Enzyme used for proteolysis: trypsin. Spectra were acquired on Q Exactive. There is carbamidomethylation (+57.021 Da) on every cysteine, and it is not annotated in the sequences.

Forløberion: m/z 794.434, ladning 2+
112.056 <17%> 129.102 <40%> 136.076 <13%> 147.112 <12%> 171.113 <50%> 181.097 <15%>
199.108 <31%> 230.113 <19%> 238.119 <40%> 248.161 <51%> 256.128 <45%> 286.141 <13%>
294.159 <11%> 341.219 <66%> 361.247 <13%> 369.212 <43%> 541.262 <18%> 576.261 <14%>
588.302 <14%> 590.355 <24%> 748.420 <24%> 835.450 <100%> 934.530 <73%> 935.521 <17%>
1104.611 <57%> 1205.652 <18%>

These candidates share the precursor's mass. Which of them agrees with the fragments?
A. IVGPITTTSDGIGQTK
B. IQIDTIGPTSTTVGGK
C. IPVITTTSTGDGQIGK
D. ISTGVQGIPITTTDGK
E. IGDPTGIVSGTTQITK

E fits best. The counts of b and y ions that match are 2 for A, 1 for B, 1 for C, 1 for D and 12 for E.

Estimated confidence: secure, 99%
Labelled peaks:
  835.450 y(8)
  934.530 y(9)
  1104.611 y(11)
  248.161 y(2)
  171.113 b(2)
  256.128 int. PTG
  369.212 int. PTGI
  129.102 y(1)-H2O
  238.119 int. PTG-H2O
  199.108 int. PT
  590.355 y(5)
  748.420 y(7)
  230.113 int. TQ
  541.262 b(6)
  1205.652 y(12)
  181.097 int. PT-H2O
  361.247 y(3)
  286.141 b(3)
  147.112 y(1)